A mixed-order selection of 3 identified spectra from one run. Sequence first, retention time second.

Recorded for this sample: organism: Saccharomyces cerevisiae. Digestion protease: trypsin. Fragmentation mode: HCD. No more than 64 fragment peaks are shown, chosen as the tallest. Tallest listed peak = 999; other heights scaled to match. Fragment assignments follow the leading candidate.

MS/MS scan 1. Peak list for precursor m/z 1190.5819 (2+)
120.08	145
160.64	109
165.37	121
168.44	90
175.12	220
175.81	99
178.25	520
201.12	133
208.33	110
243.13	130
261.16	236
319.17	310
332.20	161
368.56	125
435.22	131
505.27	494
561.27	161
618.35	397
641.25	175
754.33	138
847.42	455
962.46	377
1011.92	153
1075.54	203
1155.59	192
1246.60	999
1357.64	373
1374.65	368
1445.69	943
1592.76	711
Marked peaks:
175.12  y1 +R
319.17  y3 +SG
505.27  y5 +SV
618.35  y6 +L
847.42  y8 +ND
962.46  y9 +D
1075.54  y10 +I
1246.60  y12 +GN
1374.65  y13 +Q
1445.69  y14 +A
1592.76  y15 +F
261.16  b2 +LF
332.20  b3 +A
1357.64  y13-NH3
201.12  int. LS
120.08  immonium F
Proposed peptide: LFANDNLFAQGNIDNDLSVSGR
Chance of being right: 99%
Eluted at 100.1 min

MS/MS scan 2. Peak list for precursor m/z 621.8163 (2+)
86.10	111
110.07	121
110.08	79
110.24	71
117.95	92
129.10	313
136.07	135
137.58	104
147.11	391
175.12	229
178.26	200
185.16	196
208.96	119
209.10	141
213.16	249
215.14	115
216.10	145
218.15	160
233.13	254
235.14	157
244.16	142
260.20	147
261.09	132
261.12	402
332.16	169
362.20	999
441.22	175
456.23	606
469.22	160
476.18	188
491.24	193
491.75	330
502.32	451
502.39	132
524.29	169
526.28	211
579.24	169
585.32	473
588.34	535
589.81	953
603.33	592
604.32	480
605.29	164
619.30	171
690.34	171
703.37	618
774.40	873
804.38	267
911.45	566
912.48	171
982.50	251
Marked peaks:
175.12  y1 +R
588.34  y5
703.37  y6 +N(deam)
774.40  y7 +A
911.45  y8 +H
456.23  y8^2
982.50  y9 +A
491.75  y9^2
261.12  b2 +M(ox)L
332.16  b3 +A
469.22  b4 +H
233.13  a2
441.22  a4
589.81  precursor-CH4SO^2
86.10  immonium L/I
110.07  immonium H
Proposed peptide: M(ox)LAHAN(deam)AQTIR
Chance of being right: 98%
Eluted at 49.3 min

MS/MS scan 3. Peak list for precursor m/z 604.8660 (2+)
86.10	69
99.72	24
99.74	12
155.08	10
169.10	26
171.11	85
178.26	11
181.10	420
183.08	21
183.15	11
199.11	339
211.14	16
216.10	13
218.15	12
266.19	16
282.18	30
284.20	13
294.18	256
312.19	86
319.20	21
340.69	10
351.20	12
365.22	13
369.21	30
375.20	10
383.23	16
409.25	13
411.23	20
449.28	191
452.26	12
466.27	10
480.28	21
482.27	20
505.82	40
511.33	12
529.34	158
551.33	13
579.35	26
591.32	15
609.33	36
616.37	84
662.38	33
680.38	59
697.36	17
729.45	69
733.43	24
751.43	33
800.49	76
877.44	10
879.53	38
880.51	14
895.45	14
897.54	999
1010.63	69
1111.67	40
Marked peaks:
218.15  y2 +AK
319.20  y3 +T
529.34  y5 +PL
616.37  y6 +S
729.45  y7 +L
800.49  y8 +A
897.54  y9 +P
449.28  y9^2
1010.63  y10 +I
505.82  y10^2
1111.67  y11 +T
199.11  b2 +PT
312.19  b3 +I
409.25  b4 +P
480.28  b5 +A
511.33  y5-H2O
879.53  y9-H2O
880.51  y9-NH3
181.10  b2-H2O
294.18  b3-H2O
171.11  a2
284.20  a3
169.10  int. PA
183.15  int. IP-CO
211.14  int. IP
282.18  int. IPA
369.21  int. PALS
383.23  int. TIPA
466.27  int. PALSP
579.35  int. PALSPL
86.10  immonium L/I
Proposed peptide: PTIPALSPLTAK
Chance of being right: 99%
Eluted at 108.4 min